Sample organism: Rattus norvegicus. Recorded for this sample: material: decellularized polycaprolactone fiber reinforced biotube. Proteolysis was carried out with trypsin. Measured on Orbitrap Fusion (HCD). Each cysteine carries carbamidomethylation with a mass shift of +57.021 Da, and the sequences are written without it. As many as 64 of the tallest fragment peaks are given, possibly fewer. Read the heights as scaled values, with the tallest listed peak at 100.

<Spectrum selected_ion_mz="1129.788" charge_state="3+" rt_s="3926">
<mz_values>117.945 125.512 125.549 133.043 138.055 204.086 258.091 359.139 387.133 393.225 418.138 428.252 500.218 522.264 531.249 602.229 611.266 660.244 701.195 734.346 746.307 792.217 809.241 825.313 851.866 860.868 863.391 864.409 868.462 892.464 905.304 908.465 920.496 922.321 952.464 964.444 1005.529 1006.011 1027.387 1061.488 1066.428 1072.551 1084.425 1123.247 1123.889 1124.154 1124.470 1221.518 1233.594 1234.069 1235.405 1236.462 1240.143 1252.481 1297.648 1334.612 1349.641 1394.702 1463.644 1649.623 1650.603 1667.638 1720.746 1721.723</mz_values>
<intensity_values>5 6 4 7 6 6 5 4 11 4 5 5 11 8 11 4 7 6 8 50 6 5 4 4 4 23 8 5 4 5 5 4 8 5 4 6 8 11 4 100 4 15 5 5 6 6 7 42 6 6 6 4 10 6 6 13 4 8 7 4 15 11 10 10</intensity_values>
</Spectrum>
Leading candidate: QECCCALKGEGW(+15.99)GDPCELCPTEPDEAFR
Confidence in the match: 0.60
Measured neutral mass: 3386.342 Da
Peak labels:
mz,ion
393.225,y3
522.264,y4
734.346,y6
863.391,y7
964.444,y8
1061.488,y9
531.249,y9++
1221.518,y10
611.266,y10++
1334.612,y11
1463.644,y12
1720.746,y14
860.868,y14++
418.138,b3
809.241,b6
922.321,b7
1236.462,b10
1667.638,b14
1027.387,b17++
851.866,y14-H2O++
792.217,b6-NH3
905.304,b7-NH3
1649.623,b14-H2O
1650.603,b14-NH3
825.313,b14-H2O++
258.091,internal PC
359.139,internal CPT
387.133,internal PCE
428.252,internal LKGE
500.218,internal PCEL
660.244,internal PCELC
133.043,imm(C(cam))